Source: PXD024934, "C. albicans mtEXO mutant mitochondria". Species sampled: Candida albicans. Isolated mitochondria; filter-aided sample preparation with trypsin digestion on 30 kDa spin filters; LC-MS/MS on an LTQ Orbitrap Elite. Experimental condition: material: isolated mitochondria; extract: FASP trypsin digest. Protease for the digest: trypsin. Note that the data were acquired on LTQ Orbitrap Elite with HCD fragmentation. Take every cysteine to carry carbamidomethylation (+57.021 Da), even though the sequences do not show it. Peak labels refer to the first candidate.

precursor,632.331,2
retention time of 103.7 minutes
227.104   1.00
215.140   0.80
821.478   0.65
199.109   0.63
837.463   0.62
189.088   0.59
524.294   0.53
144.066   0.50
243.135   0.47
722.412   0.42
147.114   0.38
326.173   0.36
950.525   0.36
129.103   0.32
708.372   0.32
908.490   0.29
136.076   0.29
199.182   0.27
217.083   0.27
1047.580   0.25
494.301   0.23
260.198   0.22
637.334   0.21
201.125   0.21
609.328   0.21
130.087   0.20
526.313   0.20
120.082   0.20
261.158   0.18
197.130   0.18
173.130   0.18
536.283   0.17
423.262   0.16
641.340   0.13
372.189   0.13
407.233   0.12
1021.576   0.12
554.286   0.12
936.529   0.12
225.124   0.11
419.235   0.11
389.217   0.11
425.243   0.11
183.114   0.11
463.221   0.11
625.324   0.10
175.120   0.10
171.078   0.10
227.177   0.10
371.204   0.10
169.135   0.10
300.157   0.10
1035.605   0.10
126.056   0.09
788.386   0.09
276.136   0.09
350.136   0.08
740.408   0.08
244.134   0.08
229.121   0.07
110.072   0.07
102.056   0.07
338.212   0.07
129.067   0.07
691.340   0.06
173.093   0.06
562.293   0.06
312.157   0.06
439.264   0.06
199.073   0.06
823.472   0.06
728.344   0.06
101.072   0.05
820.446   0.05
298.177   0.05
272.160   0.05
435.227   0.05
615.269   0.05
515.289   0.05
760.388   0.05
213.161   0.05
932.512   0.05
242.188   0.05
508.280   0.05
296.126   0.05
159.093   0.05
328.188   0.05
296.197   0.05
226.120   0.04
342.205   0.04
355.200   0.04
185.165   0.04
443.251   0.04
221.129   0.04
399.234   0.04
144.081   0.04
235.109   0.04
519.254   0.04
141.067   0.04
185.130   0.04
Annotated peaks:
* 147.114 = y1 +K
* 260.198 = y2 +L
* 423.262 = y3 +Y
* 494.301 = y4 +A
* 609.328 = y5 +D
* 722.412 = y6 +L
* 821.478 = y7 +V
* 950.525 = y8 +E
* 1047.580 = y9 +P
* 524.294 = y9++
* 217.083 = b2 +DT
* 129.103 = y1-H2O
* 130.087 = y1-NH3
* 242.188 = y2-H2O
* 932.512 = y8-H2O
* 515.289 = y9-H2O++
* 199.073 = b2-H2O
* 296.126 = b3-H2O
* 189.088 = a2
* 300.157 = internal LDA
* 326.173 = internal PEV
* 328.188 = internal VLD
* 342.205 = internal EVL
* 350.136 = internal DAY
* 463.221 = internal LDAY
* 554.286 = internal PEVLD
* 625.324 = internal PEVLDA
* 102.056 = imm. E
* 136.076 = imm. Y
Proposed peptide: DTPEVLDAYLK
ID confidence: 99%
Elemental formula: C57H90N12O20
Theoretical neutral mass: 1262.6394 Da
Protein: Cu-binding protein (SCO1, A0A1D8PTX2)
Location: 192-202
Taxon: Candida albicans
Stretches of unproven order: D1-T2
Looks chimeric with: ELLSLATFQNK, 2+, precursor 632.35. Ions: b2 243.135, y2 261.158, y3 389.217, b4 443.251, y4 536.283, y5 637.334, y6 708.372, y8 908.490, y9 1021.576